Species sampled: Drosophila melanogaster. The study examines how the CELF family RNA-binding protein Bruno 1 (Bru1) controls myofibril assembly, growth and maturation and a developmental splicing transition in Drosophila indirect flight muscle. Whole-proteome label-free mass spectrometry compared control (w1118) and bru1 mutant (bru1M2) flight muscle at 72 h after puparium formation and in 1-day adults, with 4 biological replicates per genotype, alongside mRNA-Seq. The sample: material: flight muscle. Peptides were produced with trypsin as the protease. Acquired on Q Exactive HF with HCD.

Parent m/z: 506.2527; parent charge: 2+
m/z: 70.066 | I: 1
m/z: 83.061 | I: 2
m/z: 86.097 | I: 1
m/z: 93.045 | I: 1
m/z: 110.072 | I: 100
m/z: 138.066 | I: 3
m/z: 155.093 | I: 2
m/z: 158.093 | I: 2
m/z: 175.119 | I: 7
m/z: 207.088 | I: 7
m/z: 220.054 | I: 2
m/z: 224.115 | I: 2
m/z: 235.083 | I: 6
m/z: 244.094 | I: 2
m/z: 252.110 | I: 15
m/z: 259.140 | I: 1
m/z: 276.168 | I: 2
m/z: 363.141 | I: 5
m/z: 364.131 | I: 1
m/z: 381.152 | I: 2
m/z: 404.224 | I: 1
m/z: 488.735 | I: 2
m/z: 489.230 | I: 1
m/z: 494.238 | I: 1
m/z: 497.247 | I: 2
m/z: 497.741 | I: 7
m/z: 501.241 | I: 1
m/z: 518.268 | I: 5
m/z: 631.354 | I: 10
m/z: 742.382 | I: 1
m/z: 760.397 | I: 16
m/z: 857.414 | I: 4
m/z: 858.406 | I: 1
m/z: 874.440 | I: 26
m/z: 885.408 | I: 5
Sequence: HNELNQTR, 99%
PTMs: none; Monoisotopic mass: 1010.4894 Da; Mass error: +1.5 ppm; Share of listed intensity explained: 88%; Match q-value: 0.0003; Measured neutral mass: 1010.491 Da; Order taken from the database: none
Assigned peaks: imm H at 110.072 | y7 at 874.440 | y6 at 760.397 | b2 at 252.110 | y5 at 631.354 | y1 at 175.119 | prec-17^2 at 497.741 | b2-17 at 235.083 | y4 at 518.268 | b3-18 at 363.141 | y7-17 at 857.414 | b3 at 381.152 | prec-18^2 at 497.247 | a2 at 224.115 | y2 at 276.168 | internal-NE at 244.094 | y1-17 at 158.093 | b4 at 494.238 | y3 at 404.224 | y4-17 at 501.241 | y6-18 at 742.382 | y2-17 at 259.140 | imm L/I at 86.097